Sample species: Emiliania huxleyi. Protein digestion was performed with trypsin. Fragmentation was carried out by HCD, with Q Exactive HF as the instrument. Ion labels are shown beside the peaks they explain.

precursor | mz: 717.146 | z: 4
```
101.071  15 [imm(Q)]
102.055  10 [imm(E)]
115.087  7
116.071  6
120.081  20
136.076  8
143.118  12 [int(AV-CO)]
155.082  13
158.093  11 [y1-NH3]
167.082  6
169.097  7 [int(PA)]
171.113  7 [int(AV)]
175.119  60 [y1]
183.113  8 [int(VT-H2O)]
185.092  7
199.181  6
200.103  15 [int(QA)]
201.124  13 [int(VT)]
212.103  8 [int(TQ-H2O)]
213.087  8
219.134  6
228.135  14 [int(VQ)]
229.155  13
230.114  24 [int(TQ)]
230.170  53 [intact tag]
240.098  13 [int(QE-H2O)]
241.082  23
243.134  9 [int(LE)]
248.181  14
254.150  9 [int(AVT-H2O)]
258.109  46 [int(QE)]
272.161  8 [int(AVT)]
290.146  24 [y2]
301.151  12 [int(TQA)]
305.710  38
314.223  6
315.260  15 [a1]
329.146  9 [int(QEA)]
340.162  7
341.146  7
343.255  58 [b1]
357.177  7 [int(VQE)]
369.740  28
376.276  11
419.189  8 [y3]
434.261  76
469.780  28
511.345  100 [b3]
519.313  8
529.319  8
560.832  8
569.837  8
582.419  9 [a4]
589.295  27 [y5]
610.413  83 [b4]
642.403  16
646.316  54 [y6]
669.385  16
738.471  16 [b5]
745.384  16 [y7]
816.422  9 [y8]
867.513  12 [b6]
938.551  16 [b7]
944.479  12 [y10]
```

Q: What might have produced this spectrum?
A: [TMT6plex]-IPAVQEAVTQALLESAAGAAVGGLEDR (prob. 99%)